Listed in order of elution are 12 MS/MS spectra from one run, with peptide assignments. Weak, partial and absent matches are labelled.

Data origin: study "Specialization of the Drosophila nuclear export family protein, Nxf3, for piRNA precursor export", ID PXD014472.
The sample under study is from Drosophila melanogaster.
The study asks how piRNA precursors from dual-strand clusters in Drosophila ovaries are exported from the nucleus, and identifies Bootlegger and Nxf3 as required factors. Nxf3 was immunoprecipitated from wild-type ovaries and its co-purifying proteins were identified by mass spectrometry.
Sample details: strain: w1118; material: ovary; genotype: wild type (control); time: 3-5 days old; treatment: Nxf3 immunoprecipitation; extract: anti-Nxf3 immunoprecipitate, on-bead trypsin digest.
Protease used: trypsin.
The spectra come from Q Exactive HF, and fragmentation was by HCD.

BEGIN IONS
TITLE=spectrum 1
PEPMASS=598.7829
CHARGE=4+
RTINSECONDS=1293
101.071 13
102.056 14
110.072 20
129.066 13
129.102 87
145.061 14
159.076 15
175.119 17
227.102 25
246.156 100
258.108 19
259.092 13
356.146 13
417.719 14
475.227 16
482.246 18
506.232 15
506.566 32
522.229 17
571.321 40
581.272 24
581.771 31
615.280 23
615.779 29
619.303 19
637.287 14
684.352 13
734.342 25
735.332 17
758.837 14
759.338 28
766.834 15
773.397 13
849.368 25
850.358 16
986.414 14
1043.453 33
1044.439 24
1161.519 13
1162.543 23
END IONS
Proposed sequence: TKEELTASGSSASVGHDTSANDAR picked at isotope +1 0.90
Peak labels:
175.119,y1
246.156,y2
475.227,y4
734.342,y7
849.368,y8
1043.453,y10
522.229,y10++
615.280,y12++
773.397,b7
1162.543,b12
684.352,b6-H2O
102.056,imm E
110.072,imm H
615.779,y12++ 13C

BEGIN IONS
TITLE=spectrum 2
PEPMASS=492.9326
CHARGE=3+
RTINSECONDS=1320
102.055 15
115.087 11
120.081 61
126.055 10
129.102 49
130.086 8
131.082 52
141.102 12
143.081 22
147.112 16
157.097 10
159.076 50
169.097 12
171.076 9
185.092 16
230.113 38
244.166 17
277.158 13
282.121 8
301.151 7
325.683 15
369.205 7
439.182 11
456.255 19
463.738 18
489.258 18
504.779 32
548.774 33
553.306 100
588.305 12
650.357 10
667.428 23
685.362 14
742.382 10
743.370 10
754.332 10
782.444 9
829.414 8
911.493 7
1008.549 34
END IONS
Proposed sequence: SAAAAPPEDGPRPLK 0.99
Peak labels:
147.112,y1
667.428,y6
782.444,y7
911.493,y8
456.255,y8++
1008.549,y9
504.779,y9++
553.306,y10++
159.076,b2
230.113,b3
301.151,b4
129.102,y1-H2O
130.086,y1-NH3
131.082,a2
115.087,internal-AA-CO
141.102,internal-AP-CO
143.081,internal-AA
169.097,internal-AP
439.182,internal-PPED
102.055,imm E

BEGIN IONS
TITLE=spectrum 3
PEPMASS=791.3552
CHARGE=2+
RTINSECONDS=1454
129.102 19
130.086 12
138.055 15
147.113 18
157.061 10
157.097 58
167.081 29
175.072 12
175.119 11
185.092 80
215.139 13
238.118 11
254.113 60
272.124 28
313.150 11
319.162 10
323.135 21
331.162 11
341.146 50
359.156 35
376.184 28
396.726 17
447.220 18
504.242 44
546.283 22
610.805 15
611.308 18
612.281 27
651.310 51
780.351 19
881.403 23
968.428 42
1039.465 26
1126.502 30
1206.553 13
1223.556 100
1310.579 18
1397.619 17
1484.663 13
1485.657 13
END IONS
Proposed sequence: PSSSPSASTEFGAGGDK 0.99
Peak labels:
147.113,y1
319.162,y3
376.184,y4
447.220,y5
504.242,y6
651.310,y7
780.351,y8
881.403,y9
968.428,y10
1039.465,y11
1126.502,y12
1223.556,y13
612.281,y13++
1310.579,y14
1397.619,y15
1484.663,y16
185.092,b2
272.124,b3
359.156,b4
129.102,y1-H2O
130.086,y1-NH3
167.081,b2-H2O
254.113,b3-H2O
341.146,b4-H2O
157.097,a2
331.162,a4
157.061,internal-SS-H2O
175.072,internal-SS
1485.657,y16 13C

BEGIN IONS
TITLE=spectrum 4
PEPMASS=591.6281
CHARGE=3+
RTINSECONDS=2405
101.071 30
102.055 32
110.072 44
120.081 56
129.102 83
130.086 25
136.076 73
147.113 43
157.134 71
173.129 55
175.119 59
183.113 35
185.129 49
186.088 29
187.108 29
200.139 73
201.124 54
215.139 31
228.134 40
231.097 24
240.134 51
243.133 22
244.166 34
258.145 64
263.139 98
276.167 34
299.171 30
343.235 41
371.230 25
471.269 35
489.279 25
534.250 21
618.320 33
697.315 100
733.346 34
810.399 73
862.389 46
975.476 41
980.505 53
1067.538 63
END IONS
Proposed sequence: IANLEEQLEN(deam)EGKER 0.99
Peak labels:
175.119,y1
489.279,y4
618.320,y5
733.346,y6
862.389,y7
975.476,y8
185.129,b2
299.171,b3
471.269,y4-H2O
157.134,a2
101.071,imm Q
102.055,imm E

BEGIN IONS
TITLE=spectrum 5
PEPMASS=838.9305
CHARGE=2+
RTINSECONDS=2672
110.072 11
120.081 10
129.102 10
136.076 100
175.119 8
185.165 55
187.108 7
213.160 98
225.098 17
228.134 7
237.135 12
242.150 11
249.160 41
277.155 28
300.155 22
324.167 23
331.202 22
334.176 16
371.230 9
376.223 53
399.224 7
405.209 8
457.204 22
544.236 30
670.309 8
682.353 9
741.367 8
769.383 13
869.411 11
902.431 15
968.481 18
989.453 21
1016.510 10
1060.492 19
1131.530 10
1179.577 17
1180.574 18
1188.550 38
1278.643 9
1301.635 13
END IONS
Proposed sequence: VLYLGAASGTTVSHVSD 0.99
Peak labels:
457.204,y4
544.236,y5
989.453,y10
1060.492,y11
1131.530,y12
1188.550,y13
1301.635,y14
213.160,b2
376.223,b3
185.165,a2
187.108,internal-VS
225.098,internal-SH
237.135,internal-HV
242.150,internal-LGA
249.160,internal-LY-CO
277.155,internal-LY
324.167,internal-VSH
334.176,internal-YLG
110.072,imm H
136.076,imm Y

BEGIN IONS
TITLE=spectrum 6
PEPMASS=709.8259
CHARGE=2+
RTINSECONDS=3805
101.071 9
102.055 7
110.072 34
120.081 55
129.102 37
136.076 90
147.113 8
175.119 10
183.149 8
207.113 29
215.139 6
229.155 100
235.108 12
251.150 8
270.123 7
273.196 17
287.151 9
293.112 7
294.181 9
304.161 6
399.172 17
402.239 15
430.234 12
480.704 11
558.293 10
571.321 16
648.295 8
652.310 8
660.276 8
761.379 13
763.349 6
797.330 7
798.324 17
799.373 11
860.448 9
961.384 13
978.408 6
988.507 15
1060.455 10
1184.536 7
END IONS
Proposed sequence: YAGN(deam)GGVFGWDFK 0.65 or none of these 0.35
Peak labels:
147.113,y1
294.181,y2
652.310,y5
799.373,y6
1184.536,y11
235.108,b2
129.102,y1-H2O
207.113,a2
120.081,imm F
136.076,imm Y

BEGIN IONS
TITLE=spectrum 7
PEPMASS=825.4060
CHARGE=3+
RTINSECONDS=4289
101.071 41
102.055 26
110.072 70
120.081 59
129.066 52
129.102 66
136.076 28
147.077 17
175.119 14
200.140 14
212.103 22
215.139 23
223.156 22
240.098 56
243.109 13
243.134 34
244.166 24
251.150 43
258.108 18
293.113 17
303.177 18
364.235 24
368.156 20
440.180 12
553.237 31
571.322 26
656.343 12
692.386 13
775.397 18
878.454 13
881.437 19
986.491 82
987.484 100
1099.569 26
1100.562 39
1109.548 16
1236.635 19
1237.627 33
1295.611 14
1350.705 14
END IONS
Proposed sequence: EQQNAFYEILHLPN(deam)LTEEQR picked at isotope +1 0.90
Peak labels:
175.119,y1
303.177,y2
775.397,y6
987.484,y8
1100.562,y9
1237.627,y10
1350.705,y11
878.454,y14++
258.108,b2
1099.569,y18-H2O++
240.098,b2-H2O
368.156,b3-H2O
553.237,b5-H2O
102.055,a1
215.139,internal-LT
223.156,internal-LH-CO
243.109,internal-QN
243.134,internal-EI
251.150,internal-LH
293.113,internal-YE
364.235,internal-ILH
440.180,internal-FYE
101.071,imm Q
110.072,imm H
120.081,imm F
136.076,imm Y

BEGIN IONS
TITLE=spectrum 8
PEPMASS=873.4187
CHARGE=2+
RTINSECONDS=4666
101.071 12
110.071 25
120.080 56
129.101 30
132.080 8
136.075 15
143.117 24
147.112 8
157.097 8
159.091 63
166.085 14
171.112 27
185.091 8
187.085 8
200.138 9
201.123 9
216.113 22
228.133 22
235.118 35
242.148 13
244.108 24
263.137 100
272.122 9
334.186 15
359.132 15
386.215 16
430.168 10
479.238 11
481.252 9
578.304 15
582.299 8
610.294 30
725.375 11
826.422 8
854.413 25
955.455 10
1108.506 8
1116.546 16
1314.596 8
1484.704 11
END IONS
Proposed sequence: VAGWDTPFPHVFEPF 0.80 or none of these 0.20
Peak labels:
166.085,y1
263.137,y2
1116.546,y9
171.112,b2
228.133,b3
1108.506,b10
854.413,y7-H2O
1314.596,y11-H2O
143.117,a2
200.138,a3
216.113,internal-GW-CO
235.118,internal-PH
244.108,internal-GW
334.186,internal-PHV
359.132,internal-GWD
430.168,internal-AGWD
479.238,internal-PFPH
481.252,internal-FPHV
578.304,internal-PFPHV
610.294,internal-PHVFE
725.375,internal-PFPHVF
110.071,imm H
120.080,imm F
159.091,imm W

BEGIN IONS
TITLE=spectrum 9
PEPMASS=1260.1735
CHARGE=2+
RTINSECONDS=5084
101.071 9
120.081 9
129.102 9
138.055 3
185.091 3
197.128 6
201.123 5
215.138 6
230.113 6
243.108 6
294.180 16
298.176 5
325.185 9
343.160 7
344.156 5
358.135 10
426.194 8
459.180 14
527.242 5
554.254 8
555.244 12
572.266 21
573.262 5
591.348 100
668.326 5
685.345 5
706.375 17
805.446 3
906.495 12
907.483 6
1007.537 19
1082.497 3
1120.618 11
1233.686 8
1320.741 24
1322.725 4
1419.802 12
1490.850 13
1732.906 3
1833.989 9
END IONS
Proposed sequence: ITQNDITNQAVSLITTVDPSIFK picked at isotope +1 0.95
Peak labels:
294.180,y2
591.348,y5
706.375,y6
805.446,y7
906.495,y8
1007.537,y9
1120.618,y10
1320.741,y12
1419.802,y13
1490.850,y14
1833.989,y17
215.138,b2
572.266,b5
685.345,b6
129.102,y1-H2O
197.128,b2-H2O
325.185,b3-H2O
554.254,b5-H2O
555.244,b5-NH3
668.326,b6-NH3
1082.497,b10-NH3
185.091,internal-PS
201.123,internal-SL
230.113,internal-TQ
243.108,internal-QN
298.176,internal-PSI
343.160,internal-NDI
344.156,internal-TQN
358.135,internal-QND
459.180,internal-TQND
101.071,imm Q
120.081,imm F

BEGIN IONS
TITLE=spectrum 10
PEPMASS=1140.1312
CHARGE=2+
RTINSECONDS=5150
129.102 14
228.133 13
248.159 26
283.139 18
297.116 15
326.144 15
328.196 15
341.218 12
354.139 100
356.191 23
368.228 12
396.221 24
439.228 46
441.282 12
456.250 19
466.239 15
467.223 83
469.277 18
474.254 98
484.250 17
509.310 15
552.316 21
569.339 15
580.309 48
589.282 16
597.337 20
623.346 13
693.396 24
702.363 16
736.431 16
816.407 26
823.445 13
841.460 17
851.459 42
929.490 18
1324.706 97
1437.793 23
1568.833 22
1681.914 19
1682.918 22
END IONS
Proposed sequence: QGAGGLILMLPANILNLDPETK picked at isotope +1 0.99
Peak labels:
248.159,y2
474.254,y4
589.282,y5
702.363,y6
816.407,y7
929.490,y8
1324.706,y12
1437.793,y13
1568.833,y14
1681.914,y15
484.250,b6
597.337,b7
841.460,b9
129.102,y1-H2O
456.250,y4-H2O
297.116,b4-NH3
354.139,b5-NH3
466.239,b6-H2O
467.223,b6-NH3
580.309,b7-NH3
693.396,b8-NH3
823.445,b9-H2O
569.339,a7
228.133,internal-NI
283.139,internal-PAN
341.218,internal-NIL
396.221,internal-LPAN
509.310,internal-PANIL
623.346,internal-PANILN
1682.918,y15 13C

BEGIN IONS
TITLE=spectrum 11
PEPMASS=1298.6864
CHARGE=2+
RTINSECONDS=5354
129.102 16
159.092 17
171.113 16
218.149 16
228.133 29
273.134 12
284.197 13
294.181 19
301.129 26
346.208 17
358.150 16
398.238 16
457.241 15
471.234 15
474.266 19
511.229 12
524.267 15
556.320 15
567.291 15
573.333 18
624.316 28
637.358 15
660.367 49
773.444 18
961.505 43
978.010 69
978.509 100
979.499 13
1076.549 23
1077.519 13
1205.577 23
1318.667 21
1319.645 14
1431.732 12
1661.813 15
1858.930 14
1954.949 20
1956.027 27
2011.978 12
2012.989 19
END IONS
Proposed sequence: GIINWGPPVTELLEDGMLSVQQAK picked at isotope +1 0.99
Peak labels:
218.149,y2
346.208,y3
474.266,y4
573.333,y5
660.367,y6
773.444,y7
961.505,y9
1076.549,y10
1205.577,y11
1318.667,y12
1431.732,y13
978.010,y18++
171.113,b2
284.197,b3
398.238,b4
129.102,y1-H2O
457.241,y4-NH3
567.291,b5-NH3
624.316,b6-NH3
228.133,internal-IN
273.134,internal-NW-CO
294.181,internal-PPV
301.129,internal-NW
358.150,internal-NWG
471.234,internal-INWG
524.267,internal-PPVTE
637.358,internal-PPVTEL
159.092,imm W
978.509,y18++ 13C

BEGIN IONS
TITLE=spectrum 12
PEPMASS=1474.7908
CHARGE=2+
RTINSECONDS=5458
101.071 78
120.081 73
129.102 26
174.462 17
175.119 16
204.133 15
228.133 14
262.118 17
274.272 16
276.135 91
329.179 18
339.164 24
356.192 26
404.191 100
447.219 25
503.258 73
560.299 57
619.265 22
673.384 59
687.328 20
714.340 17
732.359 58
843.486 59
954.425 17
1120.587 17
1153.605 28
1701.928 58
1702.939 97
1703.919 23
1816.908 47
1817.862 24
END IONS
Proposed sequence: FQQVQTPAGSTTPPLLQYFGILLDQGK picked at isotope +1 0.90
Peak labels:
204.133,y2
447.219,y4
560.299,y5
673.384,y6
843.486,y8
1153.605,y10
1701.928,y15
276.135,b2
404.191,b3
503.258,b4
732.359,b6
129.102,y1-H2O
228.133,internal-QV
329.179,internal-VQT
356.192,internal-QQV
101.071,imm Q
120.081,imm F
1702.939,y15 13C